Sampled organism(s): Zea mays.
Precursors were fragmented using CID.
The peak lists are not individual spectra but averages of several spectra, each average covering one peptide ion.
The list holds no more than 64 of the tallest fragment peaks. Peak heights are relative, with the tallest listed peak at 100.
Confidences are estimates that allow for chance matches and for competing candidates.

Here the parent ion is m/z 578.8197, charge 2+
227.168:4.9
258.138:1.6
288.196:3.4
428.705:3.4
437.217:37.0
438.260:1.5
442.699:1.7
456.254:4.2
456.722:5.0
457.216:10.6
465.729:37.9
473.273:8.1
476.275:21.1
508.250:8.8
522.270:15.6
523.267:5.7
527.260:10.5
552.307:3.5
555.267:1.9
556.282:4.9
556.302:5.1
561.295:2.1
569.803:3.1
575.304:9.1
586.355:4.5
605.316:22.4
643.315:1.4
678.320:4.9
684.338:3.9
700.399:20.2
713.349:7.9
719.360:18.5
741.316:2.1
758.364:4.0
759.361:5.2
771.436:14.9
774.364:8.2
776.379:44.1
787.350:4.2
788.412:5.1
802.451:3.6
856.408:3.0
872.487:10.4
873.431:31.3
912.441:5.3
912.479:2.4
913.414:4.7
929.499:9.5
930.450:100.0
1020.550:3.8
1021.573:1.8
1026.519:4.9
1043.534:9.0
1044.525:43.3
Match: LLGPGNETSIR
Confidence: firm
Mods: none; Molecular formula: C49H85N15O17; Intensity explained: 63%; Bonds covered: 8 of 10
Explained peaks: [(288.20, "y2+"), (428.71, "y8-NH3++"), (437.22, "y8++"), (438.26, "b5+"), (456.72, "y9-H2O++"), (457.22, "y9-NH3++"), (465.73, "y9++"), (476.28, "y4+"), (522.27, "y10++"), (552.31, "b6+"), (569.80, "precursor-H2O++"), (605.32, "y5+"), (719.36, "y6+"), (758.36, "y7-H2O+"), (759.36, "y7-NH3+"), (776.38, "y7+"), (856.41, "y8-NH3+"), (873.43, "y8+"), (912.44, "y9-H2O+"), (913.41, "y9-NH3+"), (930.45, "y9+"), (1043.53, "y10+")]